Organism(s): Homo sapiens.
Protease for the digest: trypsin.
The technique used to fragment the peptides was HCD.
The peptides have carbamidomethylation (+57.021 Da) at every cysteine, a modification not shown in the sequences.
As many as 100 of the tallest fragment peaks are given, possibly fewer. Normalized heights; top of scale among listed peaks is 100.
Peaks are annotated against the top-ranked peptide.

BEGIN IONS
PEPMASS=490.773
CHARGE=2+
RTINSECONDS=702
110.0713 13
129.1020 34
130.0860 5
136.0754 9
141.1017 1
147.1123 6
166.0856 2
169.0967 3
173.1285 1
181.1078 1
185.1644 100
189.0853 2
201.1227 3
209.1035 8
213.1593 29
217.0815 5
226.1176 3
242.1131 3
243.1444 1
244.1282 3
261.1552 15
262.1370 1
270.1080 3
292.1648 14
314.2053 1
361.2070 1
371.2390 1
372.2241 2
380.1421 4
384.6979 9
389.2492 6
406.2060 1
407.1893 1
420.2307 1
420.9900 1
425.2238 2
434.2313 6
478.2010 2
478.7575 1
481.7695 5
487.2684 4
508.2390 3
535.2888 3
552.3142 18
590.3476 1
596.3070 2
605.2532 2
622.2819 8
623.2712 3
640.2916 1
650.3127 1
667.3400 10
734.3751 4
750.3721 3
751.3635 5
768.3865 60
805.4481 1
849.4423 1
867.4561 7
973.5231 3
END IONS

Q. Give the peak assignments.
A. 147.1123 = y1 +K | 261.1552 = y2 +N | 389.2492 = y3 +K | 552.3142 = y4 +Y | 667.3400 = y5 +D | 768.3865 = y6 +T | 384.6979 = y6++ | 867.4561 = y7 +V | 434.2313 = y7++ | 213.1593 = b2 +LV | 314.2053 = b3 +T | 129.1020 = y1-H2O | 130.0860 = y1-NH3 | 243.1444 = y2-H2O | 244.1282 = y2-NH3 | 371.2390 = y3-H2O | 372.2241 = y3-NH3 | 535.2888 = y4-NH3 | 650.3127 = y5-NH3 | 750.3721 = y6-H2O | 751.3635 = y6-NH3 | 849.4423 = y7-H2O | 425.2238 = y7-H2O++ | 185.1644 = a2 | 481.7695 = precursor-H2O++ | 173.1285 = int VT-CO | 189.0853 = int TD-CO | 201.1227 = int VT | 217.0815 = int TD | 292.1648 = int YK | 380.1421 = int TDY | 406.2060 = int YKN | 407.1893 = int DYK | 508.2390 = int TDYK | 136.0754 = imm Y

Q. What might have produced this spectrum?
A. LVTDYKNK
Conf.: 0.99